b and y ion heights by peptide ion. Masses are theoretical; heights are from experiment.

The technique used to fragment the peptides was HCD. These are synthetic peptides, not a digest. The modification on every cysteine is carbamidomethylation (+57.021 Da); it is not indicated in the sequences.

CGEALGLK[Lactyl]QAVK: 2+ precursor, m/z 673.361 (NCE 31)
1. 147.113 = 580 [y1]
2. 317.218 = 176 [y3]
3. 379.742 = 35 [y6++]
4. 445.277 = 227 [y4]
5. 531.223 = 15 [b5]
6. 550.774 = 24 [b10++]
7. 588.245 = 6 [b6]
8. 593.346 = 9 [y11++]
9. 645.393 = 400 [y5]
10. 758.477 = 6 [y6]
11. 815.499 = 999 [y7]
12. 928.583 = 321 [y8]
13. 999.620 = 301 [y9]
14. 1100.541 = 9 [b10]
15. 1128.662 = 7 [y10]

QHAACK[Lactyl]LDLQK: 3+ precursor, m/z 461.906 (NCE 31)
1. 147.113 = 953 [y1]
2. 204.603 = 11 [b4++]
3. 266.125 = 365 [b2]
4. 275.171 = 427 [y2]
5. 337.162 = 299 [b3]
6. 388.255 = 268 [y3]
7. 408.199 = 359 [b4]
8. 408.745 = 48 [y6++]
9. 503.282 = 999 [y4]
10. 559.797 = 567 [y9++]
11. 616.366 = 828 [y5]
12. 816.483 = 199 [y6]

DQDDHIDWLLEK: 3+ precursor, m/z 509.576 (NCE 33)
1. 147.113 = 754 [y1]
2. 195.123 = 181 [y3++]
3. 244.093 = 191 [b2]
4. 251.665 = 113 [y4++]
5. 276.155 = 505 [y2]
6. 389.239 = 999 [y3]
7. 502.324 = 430 [y4]
8. 527.290 = 248 [y8++]
9. 642.317 = 328 [y10++]
10. 688.403 = 260 [y5]
11. 706.346 = 170 [y11++]
12. 803.430 = 412 [y6]
13. 916.514 = 183 [y7]

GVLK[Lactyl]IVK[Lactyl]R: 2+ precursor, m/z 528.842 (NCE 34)
1. 157.097 = 148 [b2]
2. 175.119 = 290 [y1]
3. 270.181 = 76 [b3]
4. 375.235 = 141 [y2]
5. 394.255 = 70 [y5++]
6. 450.797 = 80 [y6++]
7. 470.297 = 60 [b4]
8. 474.303 = 445 [y3]
9. 583.381 = 14 [b5]
10. 587.388 = 999 [y4]
11. 787.504 = 677 [y5]
12. 900.588 = 462 [y6]